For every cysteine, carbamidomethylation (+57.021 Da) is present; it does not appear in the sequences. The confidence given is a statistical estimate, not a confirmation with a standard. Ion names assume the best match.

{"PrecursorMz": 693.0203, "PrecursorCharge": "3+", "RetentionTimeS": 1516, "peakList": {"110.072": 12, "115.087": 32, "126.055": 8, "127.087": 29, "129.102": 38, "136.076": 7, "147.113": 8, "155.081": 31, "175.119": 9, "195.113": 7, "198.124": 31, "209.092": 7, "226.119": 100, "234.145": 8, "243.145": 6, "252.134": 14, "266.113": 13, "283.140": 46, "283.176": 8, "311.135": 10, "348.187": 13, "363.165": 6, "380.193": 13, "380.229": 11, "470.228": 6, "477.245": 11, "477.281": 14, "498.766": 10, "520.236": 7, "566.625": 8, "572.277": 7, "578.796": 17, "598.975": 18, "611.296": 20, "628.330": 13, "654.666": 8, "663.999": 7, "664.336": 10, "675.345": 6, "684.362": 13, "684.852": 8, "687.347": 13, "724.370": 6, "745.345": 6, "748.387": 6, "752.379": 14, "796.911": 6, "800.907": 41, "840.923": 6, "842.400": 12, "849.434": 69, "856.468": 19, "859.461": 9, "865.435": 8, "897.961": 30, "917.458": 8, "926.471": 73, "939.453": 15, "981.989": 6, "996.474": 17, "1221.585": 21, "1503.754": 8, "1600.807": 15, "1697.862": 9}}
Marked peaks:
234.15,y2 +KS
348.19,y3 +N
520.24,y5 +GD
745.35,y7 +PQ
842.40,y8 +P
939.45,y9 +P
470.23,y9²⁺
996.47,y10 +G
1221.59,y12 +PQ
611.30,y12²⁺
675.35,y13²⁺ +K
1503.75,y15 +PG
752.38,y15²⁺
1600.81,y16 +P
800.91,y16²⁺
1697.86,y17 +P
849.43,y17²⁺
897.96,y18²⁺ +P
598.98,y18³⁺
926.47,y19²⁺ +G
226.12,b2 +PQ
283.14,b3 +G
380.19,b4 +P
477.25,b5 +P
856.47,b9
865.44,b18²⁺
840.92,y17-NH3²⁺
917.46,y19-H2O²⁺
981.99,y20-NH3²⁺
209.09,b2-NH3
266.11,b3-NH3
363.17,b4-NH3
198.12,a2
687.35,precursor-NH3³⁺
127.09,internal GP-CO
155.08,internal GP
195.11,internal PP
243.15,internal NK
252.13,internal GPP
283.18,internal PGK
380.23,internal PPGK
477.28,internal PPPGK
Matches:
  PQGPPPPGKPQGPPPQGDNKS, 99%
Calculated monoisotopic mass: 2076.0389 Da
Backbone bonds with an ion: 14 of 20
Protein match: Basic salivary proline-rich protein 2 (PRB2, P02812)
Neutral mass: 2076.039 Da
Stretches of unproven order: P1-Q2, P7-G8, P10-Q11, P15-Q16, G17-D18, K20-S21

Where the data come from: Sample organism: Homo sapiens. Experimental condition: material: saliva; clinical group: healthy; fraction: 6. Peptides were fragmented with HCD.